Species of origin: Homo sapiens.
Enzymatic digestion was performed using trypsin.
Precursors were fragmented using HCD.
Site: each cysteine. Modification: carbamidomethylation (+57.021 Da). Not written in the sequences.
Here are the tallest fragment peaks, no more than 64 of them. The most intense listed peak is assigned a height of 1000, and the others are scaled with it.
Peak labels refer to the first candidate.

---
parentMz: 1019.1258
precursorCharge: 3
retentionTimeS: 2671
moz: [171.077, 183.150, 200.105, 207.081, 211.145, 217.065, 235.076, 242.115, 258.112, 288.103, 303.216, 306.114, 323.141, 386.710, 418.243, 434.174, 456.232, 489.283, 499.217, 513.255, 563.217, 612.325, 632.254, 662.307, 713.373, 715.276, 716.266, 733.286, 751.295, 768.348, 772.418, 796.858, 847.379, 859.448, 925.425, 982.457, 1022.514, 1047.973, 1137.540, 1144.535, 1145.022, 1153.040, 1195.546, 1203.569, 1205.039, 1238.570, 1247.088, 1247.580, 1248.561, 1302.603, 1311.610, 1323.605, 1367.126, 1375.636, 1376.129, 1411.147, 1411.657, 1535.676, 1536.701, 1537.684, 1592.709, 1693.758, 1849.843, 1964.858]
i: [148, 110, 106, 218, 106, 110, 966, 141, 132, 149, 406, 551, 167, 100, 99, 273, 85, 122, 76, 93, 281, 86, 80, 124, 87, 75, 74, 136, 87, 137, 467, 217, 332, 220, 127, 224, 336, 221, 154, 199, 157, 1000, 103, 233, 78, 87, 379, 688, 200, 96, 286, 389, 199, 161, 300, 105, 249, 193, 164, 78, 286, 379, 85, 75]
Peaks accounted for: 171.077 -> b2-CH4SO, 183.150 -> int PI-CO, 200.105 -> int AQ, 207.081 -> a2, 211.145 -> int PI, 217.065 -> b2-H2O, 235.076 -> b2, 242.115 -> b3-CH4SO, 258.112 -> int QE, 288.103 -> b3-H2O, 303.216 -> y2, 306.114 -> b3, 386.710 -> y6^2+, 418.243 -> y3, 434.174 -> b4, 456.232 -> int PIMN, 489.283 -> y4, 499.217 -> b5-CH4SO, 513.255 -> int PIMNG, 563.217 -> b5, 612.325 -> int PIMNGV, 662.307 -> y11^2+, 733.286 -> b7-H2O, 751.295 -> b7, 768.348 -> y13^2+, 772.418 -> y6, 796.858 -> y14^2+, 847.379 -> y15^2+, 859.448 -> y7, 925.425 -> y17^2+, 982.457 -> y18^2+, 1022.514 -> y8, 1047.973 -> y19^2+, 1137.540 -> y9, 1144.535 -> y21-NH3^2+, 1153.040 -> y21^2+, 1203.569 -> y22^2+, 1238.570 -> y23-NH3^2+, 1247.088 -> y23^2+, 1247.580 -> y23^2+ iso1, 1248.561 -> y10-H2O, 1302.603 -> y24-H2O^2+, 1311.610 -> y24^2+, 1323.605 -> y11, 1367.126 -> y25-NH3^2+, 1375.636 -> y25^2+, 1376.129 -> y25^2+ iso1, 1411.147 -> y26^2+, 1411.657 -> y26^2+ iso1, 1535.676 -> y13, 1592.709 -> y14, 1693.758 -> y15, 1849.843 -> y17
Candidate peptides:
- M(+15.99)SAQESTPIMNGVTGPDGEDYSPWADRK (99%)
Modified residues: oxidation on M1 | Monoisotopic mass: 3054.3335 Da | Error: +7.2 ppm | Backbone bonds with an ion: 20 of 27 | From protein: BAR/IMD domain-containing adapter protein 2 (BAIAP2, Q9UQB8) | Location: 290-317 | Neutral mass: 3054.356 Da